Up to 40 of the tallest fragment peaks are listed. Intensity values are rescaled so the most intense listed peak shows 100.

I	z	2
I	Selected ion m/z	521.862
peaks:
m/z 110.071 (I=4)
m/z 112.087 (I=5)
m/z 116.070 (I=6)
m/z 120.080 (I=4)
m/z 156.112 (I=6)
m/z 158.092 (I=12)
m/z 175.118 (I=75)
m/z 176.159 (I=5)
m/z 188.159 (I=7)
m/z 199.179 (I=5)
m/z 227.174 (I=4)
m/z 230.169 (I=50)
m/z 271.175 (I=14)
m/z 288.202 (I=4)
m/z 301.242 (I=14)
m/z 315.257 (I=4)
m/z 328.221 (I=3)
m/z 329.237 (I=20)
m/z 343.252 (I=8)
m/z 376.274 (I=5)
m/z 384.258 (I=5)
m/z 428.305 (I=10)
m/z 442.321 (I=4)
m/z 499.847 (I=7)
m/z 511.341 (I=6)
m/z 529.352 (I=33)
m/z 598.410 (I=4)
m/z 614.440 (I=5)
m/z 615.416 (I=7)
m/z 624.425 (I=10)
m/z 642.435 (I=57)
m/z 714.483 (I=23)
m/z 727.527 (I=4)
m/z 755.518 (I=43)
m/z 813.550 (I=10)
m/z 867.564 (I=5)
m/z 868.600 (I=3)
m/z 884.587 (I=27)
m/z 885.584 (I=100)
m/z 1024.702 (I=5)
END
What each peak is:
R-NH3 immonium: 112.087
y1-NH3: 158.092
y1: 175.118
internal-LL-CO: 199.179
internal-LL: 227.174
intact tag: 230.169
y2-NH3: 271.175
y2: 288.202
a1: 301.242
internal-TLL: 328.221
b1: 329.237
y3-NH3: 384.258
b2: 428.305
b3-H2O: 511.341
b3: 529.352
a4: 614.440
y5: 615.416
b4-H2O: 624.425
b4: 642.435
y6: 714.483
a5: 727.527
b5: 755.518
b6: 868.600
Putative peptide: [+229.1629]-VVTLLLR, probability 99%
Monoisotopic mass: 1041.7113 Da; Protein match: G-protein coupled receptors family 1 profile domain-containing protein (NEMVEDRAFT_v1g210510, A7SDA9); Location: 283-289; Precursor neutral mass: 1041.709 Da; Order not fixed by the main ion series: none

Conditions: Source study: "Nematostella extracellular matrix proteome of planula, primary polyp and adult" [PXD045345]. The sample originates from Nematostella vectensis. Sample conditions: material: decellularized mesoglea (extracellular matrix). Proteins were subjected to digestion with trypsin. Spectra from Q Exactive.